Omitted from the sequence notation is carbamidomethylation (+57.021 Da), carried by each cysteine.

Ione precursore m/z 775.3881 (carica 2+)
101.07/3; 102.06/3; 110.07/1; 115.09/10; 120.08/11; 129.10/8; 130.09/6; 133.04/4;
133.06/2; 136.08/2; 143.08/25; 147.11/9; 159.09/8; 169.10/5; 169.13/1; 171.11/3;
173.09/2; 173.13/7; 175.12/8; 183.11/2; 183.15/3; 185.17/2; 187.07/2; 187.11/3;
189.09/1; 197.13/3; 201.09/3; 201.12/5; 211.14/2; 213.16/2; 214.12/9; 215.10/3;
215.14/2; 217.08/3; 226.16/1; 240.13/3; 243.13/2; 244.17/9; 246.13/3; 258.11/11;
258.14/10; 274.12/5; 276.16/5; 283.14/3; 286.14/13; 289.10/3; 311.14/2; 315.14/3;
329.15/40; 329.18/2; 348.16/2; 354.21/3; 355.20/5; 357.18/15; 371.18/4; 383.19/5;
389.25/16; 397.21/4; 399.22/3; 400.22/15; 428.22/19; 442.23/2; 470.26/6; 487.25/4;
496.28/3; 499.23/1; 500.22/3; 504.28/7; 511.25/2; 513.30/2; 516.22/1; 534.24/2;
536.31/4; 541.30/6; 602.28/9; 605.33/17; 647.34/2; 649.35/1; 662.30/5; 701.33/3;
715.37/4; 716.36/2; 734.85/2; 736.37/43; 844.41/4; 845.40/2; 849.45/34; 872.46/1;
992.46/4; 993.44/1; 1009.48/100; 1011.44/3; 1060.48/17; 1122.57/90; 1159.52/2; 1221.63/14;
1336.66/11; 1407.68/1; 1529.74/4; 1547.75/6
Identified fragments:
y1 175.12
y3 389.25
y4 504.28
y5 605.33
y6 736.37
y7 849.45
y8 1009.48
y9 1122.57
y10 1221.63
y11 1336.66
b2 143.08
b3 214.12
b4 329.15
b5 428.22
b6 541.30
b7 701.33
y4-17 487.25
y8-17 992.46
b4-18 311.14
a2 115.09
a5 400.22
a6 513.30
internal VL-28 185.17
internal AD 187.07
internal DV-28 187.11
internal TD-28 189.09
internal LT-18 197.13
internal VL 213.16
internal DV 215.10
internal LT 215.14
internal TD 217.08
internal LC-28 246.13
internal AAD 258.11
internal LC 274.12
internal ADV 286.14
internal AADV 357.18
internal ADVL 399.22
imm. C(cam) 133.04
Leading candidate: AAADVLCIMTDLTR
ID confidence: 0.99
Other possibilities: none found
Mods: only the fixed ones
Chemical formula: C64H112N18O22S2
Bond coverage: 11 of 13
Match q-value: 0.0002
Protein match: Invariant surface glycoprotein (Tb927.5.309b, B2ZWC1)
Taxon: Trypanosoma brucei

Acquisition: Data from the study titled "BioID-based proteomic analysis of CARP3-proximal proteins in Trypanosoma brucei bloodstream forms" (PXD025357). Species sampled: Trypanosoma brucei. The study asks which proteins lie close to the flagellar tip protein CARP3, which is needed for social motility and tsetse fly salivary gland colonization in Trypanosoma brucei. The protease here was trypsin. MS/MS acquired on Q Exactive. Where isotope peaks gave a fragment's charge, it was converted to its singly charged m/z.